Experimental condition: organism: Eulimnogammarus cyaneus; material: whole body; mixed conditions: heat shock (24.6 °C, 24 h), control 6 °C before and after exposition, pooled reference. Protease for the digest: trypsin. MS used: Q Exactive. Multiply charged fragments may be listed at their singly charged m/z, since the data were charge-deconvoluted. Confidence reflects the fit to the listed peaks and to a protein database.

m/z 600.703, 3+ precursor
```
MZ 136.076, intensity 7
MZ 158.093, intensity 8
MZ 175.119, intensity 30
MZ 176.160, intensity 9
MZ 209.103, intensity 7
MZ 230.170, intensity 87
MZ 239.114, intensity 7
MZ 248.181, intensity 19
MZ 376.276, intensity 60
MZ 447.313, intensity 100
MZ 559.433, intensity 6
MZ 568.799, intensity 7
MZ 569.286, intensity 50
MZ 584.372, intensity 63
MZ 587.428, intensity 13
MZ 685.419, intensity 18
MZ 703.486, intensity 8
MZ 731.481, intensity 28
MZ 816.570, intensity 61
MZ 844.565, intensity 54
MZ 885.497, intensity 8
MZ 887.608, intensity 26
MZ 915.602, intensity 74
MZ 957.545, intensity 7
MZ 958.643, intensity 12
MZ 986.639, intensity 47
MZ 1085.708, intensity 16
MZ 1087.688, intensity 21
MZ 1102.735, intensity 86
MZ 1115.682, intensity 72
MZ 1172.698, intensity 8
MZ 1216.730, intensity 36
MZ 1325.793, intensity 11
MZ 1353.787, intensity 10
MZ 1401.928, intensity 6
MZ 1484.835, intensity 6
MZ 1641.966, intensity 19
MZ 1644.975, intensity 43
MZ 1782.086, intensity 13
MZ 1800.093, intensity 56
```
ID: [+229.1629]-K[+229.1629]SGLAAETHAK[+229.1629]
Est. probability: 99%
Lower-ranked matches: nothing close
PTMs: a TMT 6/10/11-plex tag on the N-terminus, a TMT 6/10/11-plex tag on K1 and a TMT 6/10/11-plex tag on K11
Elemental formula: C71[13C]12H141N18[15N]3O22
Backbone bonds with an ion: 9 of 10
Order not shown by the fragments: S2-G3
Peak annotations:
| m/z | ion |
|---|---|
| 209.103 | int. HA |
| 230.170 | tag ion |
| 239.114 | int. TH |
| 376.276 | y1 |
| 447.313 | y2 |
| 559.433 | a1 |
| 584.372 | y3 |
| 587.428 | b1 |
| 685.419 | y4 |
| 703.486 | a3 |
| 731.481 | b3 |
| 816.570 | a4 |
| 844.565 | b4 |
| 885.497 | y6 |
| 887.608 | a5 |
| 915.602 | b5 |
| 958.643 | a6 |
| 986.639 | b6 |
| 1087.688 | a7 |
| 1115.682 | b7 |
| 1216.730 | b8 |
| 1325.793 | a9 |
| 1353.787 | b9 |
| 1800.093 | precursor |